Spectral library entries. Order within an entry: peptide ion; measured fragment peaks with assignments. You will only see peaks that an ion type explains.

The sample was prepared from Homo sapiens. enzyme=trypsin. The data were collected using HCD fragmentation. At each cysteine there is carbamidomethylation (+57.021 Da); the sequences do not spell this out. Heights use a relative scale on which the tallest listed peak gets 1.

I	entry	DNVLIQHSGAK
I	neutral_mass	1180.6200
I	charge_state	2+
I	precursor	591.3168
MZ,Relative,Ion
101.071,0.05,imm(Q)
110.072,0.56,imm(H)
129.103,0.65,y1-H2O
130.086,0.32,y1-NH3
147.113,0.65,y1
186.124,0.10,NV-CO internal
199.181,0.05,LI-CO internal
200.139,0.05,y2-H2O
201.124,0.05,y2-NH3
202.083,0.12,a2
212.067,0.04,b2-H2O
213.051,0.04,b2-NH3
214.118,0.03,NV internal
218.150,0.03,y2
227.175,0.03,LI internal
230.077,1.00,b2
242.150,0.03,IQ internal
258.145,0.09,y3-NH3
301.150,0.10,a3
329.146,0.44,b3
362.203,0.11,y4
442.232,0.12,b4
476.783,0.08,y9^2+
499.264,0.13,y5
555.314,0.03,b5
582.807,0.05,parent-NH3^2+
609.310,0.05,y6-H2O
610.294,0.15,y6-NH3
627.324,0.23,y6
740.407,0.48,y7
853.490,0.52,y8
952.557,0.09,y9
END
Est. probability: 0.99

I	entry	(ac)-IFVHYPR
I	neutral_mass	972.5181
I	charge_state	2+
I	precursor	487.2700
MZ,Relative,Ion
110.072,0.24,imm(H)
120.081,1.00,imm(F)
128.108,0.30,a1
136.076,0.05,imm(Y)
156.102,0.04,b1
175.119,0.29,y1
255.146,0.08,y2-NH3
272.172,0.34,y2
273.136,0.05,HY-CO internal
286.651,0.60,y4^2+
301.130,0.11,HY internal
303.170,0.34,b2
336.187,0.12,y5^2+
409.720,0.25,y6^2+
418.208,0.07,y3-NH3
435.237,0.38,y3
539.303,0.07,b4
572.295,0.96,y4
818.427,0.42,y6
END
Est. probability: 0.99

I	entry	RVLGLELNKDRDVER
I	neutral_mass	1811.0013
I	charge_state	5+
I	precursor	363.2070
MZ,Relative,Ion
112.087,0.05,imm(R-NH3)
143.118,0.59,LG-CO internal
157.108,0.16,y1-H2O
171.113,0.19,LG internal
175.119,0.25,y1
215.139,0.09,LE-CO internal
228.182,0.59,a2
239.151,0.03,b2-NH3
243.133,0.02,LE internal
256.177,1.00,b2
337.684,0.16,y5^2+
369.262,0.05,b3
382.209,0.03,y9^3+
395.195,0.10,y6^2+
403.229,0.21,y3
425.220,0.11,y10^3+
426.282,0.16,b4
459.243,0.10,y7^2+
481.924,0.11,y12^3+
500.247,0.03,y4-H2O
507.752,0.11,y8-NH3^2+
516.267,0.31,y8^2+
518.255,0.06,y4
564.287,0.04,y9-NH3^2+
572.807,0.44,y9^2+
628.326,0.21,y10-H2O^2+
637.329,0.60,y10^2+
END
Est. probability: 0.99